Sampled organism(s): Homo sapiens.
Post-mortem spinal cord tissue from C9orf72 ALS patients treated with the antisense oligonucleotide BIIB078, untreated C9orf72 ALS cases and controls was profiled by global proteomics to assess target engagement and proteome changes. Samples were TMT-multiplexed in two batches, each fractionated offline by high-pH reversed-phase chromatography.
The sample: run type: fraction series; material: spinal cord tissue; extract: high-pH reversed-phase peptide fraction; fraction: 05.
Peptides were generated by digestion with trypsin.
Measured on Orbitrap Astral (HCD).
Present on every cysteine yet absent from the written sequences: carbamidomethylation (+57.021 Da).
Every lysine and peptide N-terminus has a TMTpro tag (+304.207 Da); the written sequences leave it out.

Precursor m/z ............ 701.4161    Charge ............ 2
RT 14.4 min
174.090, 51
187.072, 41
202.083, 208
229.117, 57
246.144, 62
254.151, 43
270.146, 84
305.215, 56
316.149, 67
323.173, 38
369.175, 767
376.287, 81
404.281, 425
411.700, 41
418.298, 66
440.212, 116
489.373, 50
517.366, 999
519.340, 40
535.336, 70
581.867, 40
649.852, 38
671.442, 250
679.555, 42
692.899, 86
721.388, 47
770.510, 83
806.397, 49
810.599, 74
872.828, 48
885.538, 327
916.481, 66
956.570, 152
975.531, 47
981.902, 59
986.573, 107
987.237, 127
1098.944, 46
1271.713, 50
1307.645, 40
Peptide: VLPGVDALSNI
Match probability: 0.99
PTMs: only the fixed ones
Molecular formula: C57[13C]7H109N13[15N]2O19
Calculated mass: 1400.8200 Da
Precursor error: -1.7 ppm
Bonds covered: 7 of 10
Protein match: Phosphoglycerate kinase 1 (PGK1, P00558)
Protein positions: 407-417
Species: Homo sapiens
Measured neutral mass: 1400.818 Da
Order taken from the database: P3-G4, L8-S9, N10-I11
Identified fragments: b2 517.366, internal PGVD 369.175, b1 404.281, b6 885.538, b4 671.442, internal SN 202.083, b7 956.570, internal PGVDA 440.212, precursor-NH3^2+ 692.899, b5 770.510, a1 376.287, y3-NH3 316.149, y2 246.144, y2-NH3 229.117, tag ion 305.215, a2 489.373, internal PGV 254.151, internal DA 187.072